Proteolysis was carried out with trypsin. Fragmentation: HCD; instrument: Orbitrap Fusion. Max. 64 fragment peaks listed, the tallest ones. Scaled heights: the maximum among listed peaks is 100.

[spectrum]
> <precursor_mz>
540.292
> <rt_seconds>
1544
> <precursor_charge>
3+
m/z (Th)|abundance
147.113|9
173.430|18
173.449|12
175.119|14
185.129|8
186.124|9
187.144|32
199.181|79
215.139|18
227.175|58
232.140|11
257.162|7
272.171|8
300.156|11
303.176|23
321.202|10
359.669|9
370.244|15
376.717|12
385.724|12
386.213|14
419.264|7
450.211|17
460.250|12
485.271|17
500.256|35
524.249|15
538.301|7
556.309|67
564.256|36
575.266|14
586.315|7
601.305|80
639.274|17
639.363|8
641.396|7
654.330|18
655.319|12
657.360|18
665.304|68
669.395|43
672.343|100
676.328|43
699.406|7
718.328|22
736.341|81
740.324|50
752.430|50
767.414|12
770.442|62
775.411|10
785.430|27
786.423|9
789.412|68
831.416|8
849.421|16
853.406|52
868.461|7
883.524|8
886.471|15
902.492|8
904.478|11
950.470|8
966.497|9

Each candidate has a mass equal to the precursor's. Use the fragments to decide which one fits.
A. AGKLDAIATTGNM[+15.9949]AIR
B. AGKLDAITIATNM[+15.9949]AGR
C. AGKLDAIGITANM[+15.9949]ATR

Choice B, AGKLDAITIATNM[+15.9949]AGR. Ion matches (b and y): 7 for A, 17 for B and 8 for C.

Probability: 99%
Interpreted peaks: 175.119 is y(1), 232.140 is y(2), 303.176 is y(3), 450.211 is y(4), 564.256 is y(5), 665.304 is y(6), 736.341 is y(7), 849.421 is y(8), 950.470 is y(9), 257.162 is b(3), 370.244 is b(4), 485.271 is b(5), 556.309 is b(6), 669.395 is b(7), 770.442 is b(8), 385.724 is b(8)(2+), 883.524 is b(9), 386.213 is y(4)-CH4SO, 500.256 is y(5)-CH4SO, 601.305 is y(6)-CH4SO, 672.343 is y(7)-CH4SO, 718.328 is y(7)-H2O, 359.669 is y(7)-H2O(2+), 785.430 is y(8)-CH4SO, 831.416 is y(8)-H2O, 886.471 is y(9)-CH4SO, 538.301 is b(6)-H2O, 752.430 is b(8)-H2O, 376.717 is b(8)-H2O(2+), 641.396 is a(7), 300.156 is int. LDA